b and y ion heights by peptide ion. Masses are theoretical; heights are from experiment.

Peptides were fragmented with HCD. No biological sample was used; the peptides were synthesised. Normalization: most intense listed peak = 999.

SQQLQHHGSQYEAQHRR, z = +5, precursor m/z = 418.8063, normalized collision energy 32
334.1910(999) <y5^2>
398.7123(969) <y6^2>
480.2439(799) <y7^2>
175.1190(400) <y1>
616.3000(380) <y10^2>
216.0979(310) <b2>
456.8887(230) <y11^3>
684.8294(210) <y11^2>
458.7228(110) <b8^2>
544.2732(110) <y8^2>
566.2681(110) <b10^2>
344.1565(100) <b3>
502.2389(90) <b9^2>
298.6724(80) <y4^2>
502.5750(80) <y12^3>
587.7892(80) <y9^2>
234.6431(60) <y3^2>
468.2790(50) <y3>
753.3589(50) <y12^2>
363.1846(40) <y8^3>
432.2023(40) <b11^3>
331.2201(30) <y2>
545.2612(30) <y13^3>
587.2680(30) <b15^3>
320.4984(20) <y7^3>
582.9559(20) <y14^3>
916.4384(20) <b8>
430.2121(10) <b7^2>
475.2165(10) <b12^3>

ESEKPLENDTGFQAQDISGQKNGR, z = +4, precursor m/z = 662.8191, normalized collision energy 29
753.3764(999) <y14^2>
587.3022(939) <y11^2>
651.3315(569) <y12^2>
746.3904(340) <y7>
724.8657(300) <y13^2>
803.9003(280) <y15^2>
551.7836(260) <y10^2>
974.5014(170) <y9>
430.2408(130) <y8^2>
487.7543(130) <y9^2>
659.3583(130) <y6>
859.4744(130) <y8>
861.4137(120) <y16^2>
373.6988(100) <y7^2>
346.1833(80) <y3>
1173.5970(80) <y11>
918.4352(70) <y17^2>
1042.4688(70) <b9>
1102.5599(70) <y10>
474.2783(60) <y4>
572.2618(60) <b10^2>
813.3989(60) <b7>
483.5795(50) <y13^3>
217.0819(40) <b2>
725.6857(40) <y20^3>
840.4089(40) <y23^3>
1200.5378(40) <b11>
232.1404(30) <y2>
330.1828(30) <y6^2>
434.5567(30) <y12^3>
536.2692(30) <y15^3>
684.3563(30) <b6>
768.3840(30) <y21^3>
811.3982(30) <y22^3>
927.4418(30) <b8>
1088.0249(30) <y20^2>
175.1190(20) <y1>
346.1245(20) <b3>
521.7380(20) <b9^2>
600.7726(20) <b11^2>
602.3369(20) <y5>
806.3787(20) <b22^3>
982.9565(20) <y18^2>
1143.5165(20) <b10>
474.2195(10) <b4>
674.3068(10) <b12^2>

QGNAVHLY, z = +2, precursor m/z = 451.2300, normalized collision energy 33
432.2242(999) <y3>
182.0812(510) <y1>
531.2925(261) <y4>
602.3297(206) <y5>
360.6930(141) <b7^2>
186.0873(119) <b2>
773.3940(98) <y7>
607.2947(76) <b6>
716.3726(76) <y6>
304.1510(65) <b6^2>
300.1302(43) <b3>
470.2358(43) <b5>
371.1674(33) <b4>
720.3787(22) <b7>

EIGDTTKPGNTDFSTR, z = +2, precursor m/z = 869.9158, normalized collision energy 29
994.4589(999) <y9>
510.2671(130) <y4>
748.8524(110) <y14^2>
662.8282(90) <y12^2>
1122.5538(90) <y10>
805.3945(60) <y15^2>
1223.6014(60) <y11>
561.7805(50) <y10^2>
897.4061(50) <y8>
1324.6492(40) <y12>
1496.6976(40) <y14>
516.2300(30) <b5>
617.2777(30) <b6>
745.3727(30) <b7>
1229.5645(30) <b12>
175.1190(20) <y1>
243.1339(20) <b2>
363.1987(20) <y3>
415.1823(20) <b4>
612.3044(20) <y11^2>
625.2940(20) <y5>
720.3417(20) <y13^2>
726.3417(20) <y6>
840.3846(20) <y7>
497.7331(10) <y9^2>

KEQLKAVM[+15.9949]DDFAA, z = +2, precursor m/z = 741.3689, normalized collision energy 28
696.8450(999) <b12^2>
661.3265(849) <b11^2>
587.7922(729) <b10^2>
499.2875(260) <b4>
627.3824(250) <b5>
797.4880(210) <b7>
530.2788(160) <b9^2>
698.4196(150) <b6>
1174.5773(120) <b10>
161.0921(110) <y2>
308.1605(90) <y3>
386.2034(90) <b3>
944.5234(90) <b8>
1059.5503(90) <b9>
685.2498(80) <y6>
983.4503(80) <y9>
258.1448(60) <b2>
1224.5929(60) <y11>
1353.6355(60) <y12>
855.3553(50) <y8>
1321.6456(50) <b11>
472.7653(40) <b8^2>
784.3182(40) <y7>
1096.5343(40) <y10>
423.1874(10) <y4>

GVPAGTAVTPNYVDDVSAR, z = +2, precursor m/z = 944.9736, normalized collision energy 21
866.9286(999) <y17^2>
1135.5378(220) <y10>
1236.5854(210) <y11>
1335.6539(110) <y12>
653.3617(100) <b8>
754.4094(100) <b9>
554.2933(60) <b7>
1406.6910(50) <y13>
483.2562(30) <b6>
782.8837(20) <y15^2>
1507.7388(20) <y14>
1564.7601(20) <y15>
333.1881(10) <y3>
382.2085(10) <b5>

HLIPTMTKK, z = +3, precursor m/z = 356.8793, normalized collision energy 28
364.2343(999) <b3>
251.1503(450) <b2>
507.2959(310) <y4>
376.2554(290) <y3>
147.1128(180) <y1>
275.2078(180) <y2>
608.3436(170) <y5>
562.3348(80) <b5>
353.2018(50) <y6^2>
705.3964(50) <y6>
461.7626(40) <b8^2>
231.1472(30) <b4^2>
254.1516(30) <y4^2>
188.6314(20) <y3^2>
461.2871(10) <b4>